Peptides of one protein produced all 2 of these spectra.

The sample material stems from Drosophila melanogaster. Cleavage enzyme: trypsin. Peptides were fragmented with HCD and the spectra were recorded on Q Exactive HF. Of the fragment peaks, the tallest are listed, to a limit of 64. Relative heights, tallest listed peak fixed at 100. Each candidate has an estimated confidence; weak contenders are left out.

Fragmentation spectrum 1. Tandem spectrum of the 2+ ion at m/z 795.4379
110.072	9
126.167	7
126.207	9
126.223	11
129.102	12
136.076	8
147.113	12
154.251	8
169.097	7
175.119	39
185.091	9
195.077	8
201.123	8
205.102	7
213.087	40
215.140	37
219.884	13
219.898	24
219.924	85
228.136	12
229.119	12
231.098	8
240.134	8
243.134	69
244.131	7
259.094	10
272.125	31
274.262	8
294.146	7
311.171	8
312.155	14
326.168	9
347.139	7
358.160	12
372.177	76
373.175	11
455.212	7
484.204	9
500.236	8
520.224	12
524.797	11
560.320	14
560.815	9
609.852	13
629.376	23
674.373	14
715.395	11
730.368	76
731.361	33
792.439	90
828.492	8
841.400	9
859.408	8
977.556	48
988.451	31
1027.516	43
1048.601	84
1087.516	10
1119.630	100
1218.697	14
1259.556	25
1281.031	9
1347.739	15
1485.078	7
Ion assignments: 175.119 y1 +R, 629.376 y5, 792.439 y6 +Y, 977.556 y7 +K(+57.02), 1048.601 y8 +A, 524.797 y8(2+), 1119.630 y9 +A, 560.320 y9(2+), 1218.697 y10 +V, 609.852 y10(2+), 1347.739 y11 +E, 674.373 y11(2+), 243.134 b2 +LE, 372.177 b3 +E, 215.140 a2, 201.123 int(EV-CO), 228.136 int(NL), 229.119 int(EV), 231.098 int(EE-CO), 259.094 int(EE), 358.160 int(EEV), 136.076 imm. Y
Interpretation: LEEVAAK(+57.02)YNLQVR (confidence 0.90)

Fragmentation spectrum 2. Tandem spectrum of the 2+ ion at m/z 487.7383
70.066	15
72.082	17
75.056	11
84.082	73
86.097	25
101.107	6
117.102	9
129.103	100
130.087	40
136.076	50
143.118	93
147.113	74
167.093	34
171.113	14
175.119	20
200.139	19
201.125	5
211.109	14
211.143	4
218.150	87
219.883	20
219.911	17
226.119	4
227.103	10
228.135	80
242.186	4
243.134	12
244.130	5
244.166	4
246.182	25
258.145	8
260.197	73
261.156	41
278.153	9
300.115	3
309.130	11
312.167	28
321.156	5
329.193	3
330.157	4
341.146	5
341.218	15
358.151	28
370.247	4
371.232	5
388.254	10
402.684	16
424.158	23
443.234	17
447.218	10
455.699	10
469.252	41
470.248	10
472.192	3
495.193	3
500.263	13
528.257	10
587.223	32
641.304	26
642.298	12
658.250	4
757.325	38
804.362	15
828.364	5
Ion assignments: 147.113 y1 +K, 218.150 y2 +A, 447.218 y4 +ND, 641.304 y5 +H(+57.02), 321.156 y5(2+), 804.362 y6 +Y, 402.684 y6(2+), 171.113 b2 +GI, 528.257 b4 +YH(+57.02), 642.298 b5 +N, 757.325 b6 +D, 828.364 b7 +A, 129.103 y1-H2O, 130.087 y1-NH3, 200.139 y2-H2O, 201.125 y2-NH3, 143.118 a2, 500.263 a4, 424.158 int(H(+57.02)ND), 472.192 int(YH(+57.02)N), 495.193 int(H(+57.02)NDA), 587.223 int(YH(+57.02)ND), 84.082 imm. K-NH3, 86.097 imm. L/I, 101.107 imm. K, 136.076 imm. Y
Interpretation: GIYH(+57.02)NDAK (confidence 0.90)

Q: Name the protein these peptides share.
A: Arginine kinase 1 (Argk1, P48610).

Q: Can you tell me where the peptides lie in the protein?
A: GIYHNDAK (209-216), LEEVAAKYNLQVR (297-309).

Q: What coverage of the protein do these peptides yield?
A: Out of 356 residues, 21; that is 6%.